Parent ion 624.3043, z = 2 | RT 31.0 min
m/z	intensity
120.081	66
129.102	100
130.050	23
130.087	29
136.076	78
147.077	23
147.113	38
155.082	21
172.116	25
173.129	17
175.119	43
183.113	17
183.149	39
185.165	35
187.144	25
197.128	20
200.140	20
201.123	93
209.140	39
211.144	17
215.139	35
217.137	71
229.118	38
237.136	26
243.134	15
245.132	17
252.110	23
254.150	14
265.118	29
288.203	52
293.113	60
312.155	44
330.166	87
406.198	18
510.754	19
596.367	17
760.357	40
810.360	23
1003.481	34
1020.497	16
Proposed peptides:
* MLSGVGNADDLR | 70%
Fragment matches: 175.119 -> y1+; 217.137 -> a2+; 245.132 -> b2+; 288.203 -> y2+; 760.357 -> y7+; 1003.481 -> y10+

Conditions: Taxonomy: Mus musculus. Conditions of this sample: material: kidney mitochondrial membranes; genotype: Ndufs4 knockout (-/-); health: Leigh syndrome model; time: age 4-5 weeks. The peptides come from proteins digested with trypsin. For these measurements the instrument was Q Exactive HF and fragmentation was done by HCD.